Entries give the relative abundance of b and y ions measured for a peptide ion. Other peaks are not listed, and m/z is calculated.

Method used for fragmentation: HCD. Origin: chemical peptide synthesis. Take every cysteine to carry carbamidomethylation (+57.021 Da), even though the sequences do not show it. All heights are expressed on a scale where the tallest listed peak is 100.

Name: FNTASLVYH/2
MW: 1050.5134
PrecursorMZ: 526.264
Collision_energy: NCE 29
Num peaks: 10
156.077 100 y1
262.119 24 b2
319.140 17 y2
363.166 6 b3
418.208 7 y3
531.293 5 y4
618.325 21 y5
689.362 15 y6
790.409 22 y7
904.452 6 y8

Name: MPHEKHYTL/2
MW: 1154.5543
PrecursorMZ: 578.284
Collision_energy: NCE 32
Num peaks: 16
132.102 7 y1
229.101 7 b2
233.150 34 y2
366.159 10 b3
380.682 5 b6(2+)
396.213 6 y3
462.213 9 b7(2+)
464.238 100 y7(2+)
512.764 54 y8(2+)
533.272 14 y4
623.297 4 b5
661.367 11 y5
790.409 16 y6
923.419 9 b7
927.468 24 y7
1024.521 11 y8

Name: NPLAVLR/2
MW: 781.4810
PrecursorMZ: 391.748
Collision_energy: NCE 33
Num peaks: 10
175.119 30 y1
212.103 5 b2
288.203 26 y2
325.187 5 b3
334.726 7 y6(2+)
387.271 28 y3
396.224 1 b4
458.309 100 y4
571.393 41 y5
668.445 6 y6

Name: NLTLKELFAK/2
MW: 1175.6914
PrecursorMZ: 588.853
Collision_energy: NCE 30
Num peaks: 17
147.113 61 y1
218.150 61 y2
365.218 70 y3
368.224 3 y6(2+)
424.766 9 y7(2+)
475.289 17 y8(2+)
478.302 40 y4
480.282 7 b8(2+)
531.832 80 y9(2+)
570.361 17 b5
607.345 100 y5
699.404 18 b6
735.440 5 y6
812.488 16 b7
848.524 8 y7
959.556 17 b8
1030.593 15 b9

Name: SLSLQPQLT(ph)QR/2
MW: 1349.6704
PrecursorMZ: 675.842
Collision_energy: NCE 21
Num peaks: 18
175.119 2 y1
201.123 7 b2
288.155 8 b3
303.178 2 y2
401.239 8 b4
411.697 2 y6(2+)
475.726 3 y7(2+)
484.192 6 y3
529.298 29 b5
532.268 5 y8(2+)
575.784 15 y9(2+)
597.276 2 y4
754.409 1 b7
822.387 100 y6
867.493 3 b8
950.445 7 y7
1063.530 4 y8
1150.562 6 y9

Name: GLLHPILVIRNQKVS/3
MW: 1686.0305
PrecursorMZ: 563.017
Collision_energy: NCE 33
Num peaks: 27
106.050 13 y1
171.113 25 b2
205.118 24 y2
284.197 9 b3
333.213 4 y3
372.742 5 b7(2+)
421.256 78 b4
472.288 3 y8(2+)
518.309 2 b5
528.830 10 y9(2+)
556.869 4 b10(2+)
585.372 6 y10(2+)
613.890 4 b11(2+)
631.393 19 b6
633.898 100 y11(2+)
677.919 20 b12(2+)
702.428 24 y12(2+)
731.416 7 y6
741.967 53 b13(2+)
744.477 25 b7
758.970 4 y13(2+)
843.545 9 b8
844.500 15 y7
943.568 15 y8
1056.652 21 y9
1169.736 8 y10
1266.789 8 y11

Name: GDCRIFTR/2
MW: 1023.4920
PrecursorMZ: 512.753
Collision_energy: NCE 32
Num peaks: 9
175.119 7 y1
276.167 2 y2
423.235 5 y3
426.729 100 y6(2+)
489.187 2 b4
536.319 5 y4
602.271 1 b5
749.340 2 b6
850.388 2 b7

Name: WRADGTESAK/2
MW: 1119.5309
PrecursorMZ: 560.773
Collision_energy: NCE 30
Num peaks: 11
147.113 100 y1
218.150 39 y2
305.182 50 y3
408.685 12 b7(2+)
452.201 13 b8(2+)
529.252 20 b4
592.294 25 y6
778.358 25 y8
816.363 55 b7
903.396 30 b8
974.433 60 b9

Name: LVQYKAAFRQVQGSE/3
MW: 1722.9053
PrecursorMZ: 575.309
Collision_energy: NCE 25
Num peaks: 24
148.060 100 y1
213.160 42 b2
235.092 39 y2
292.114 22 y3
341.218 25 b3
420.173 10 y4
504.282 5 b4
539.314 5 b9(2+)
603.343 7 b10(2+)
610.823 18 y11(2+)
632.377 2 b5
652.877 30 b11(2+)
692.354 14 y12(2+)
703.414 7 b6
716.907 58 b12(2+)
745.417 55 b13(2+)
756.384 64 y13(2+)
774.451 2 b7
788.933 42 b14(2+)
803.401 3 y7
805.918 11 y14(2+)
950.469 2 y8
1021.506 1 y9
1220.638 3 y11

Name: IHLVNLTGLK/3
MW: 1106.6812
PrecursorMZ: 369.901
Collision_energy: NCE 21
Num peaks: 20
147.113 25 y1
159.113 2 y3(2+)
209.637 9 y4(2+)
232.155 1 b4(2+)
251.150 25 b2
260.197 7 y2
266.179 7 y5(2+)
289.176 12 b5(2+)
317.218 91 y3
345.719 2 b6(2+)
364.234 64 b3
396.242 5 b7(2+)
418.266 100 y4
463.303 24 b4
481.295 1 b9(2+)
497.806 2 y9(2+)
531.350 19 y5
577.346 77 b5
645.393 6 y6
690.430 23 b6

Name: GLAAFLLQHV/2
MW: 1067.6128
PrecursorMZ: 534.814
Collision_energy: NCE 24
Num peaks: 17
118.086 30 y1
171.113 44 b2
242.150 70 b3
255.145 19 y2
313.187 36 b4
378.724 11 y6(2+)
383.204 15 y3
449.761 17 y8(2+)
460.255 20 b5
476.274 9 b9(2+)
496.288 47 y4
573.340 19 b6
609.372 50 y5
686.424 7 b7
756.440 100 y6
827.477 69 y7
898.515 71 y8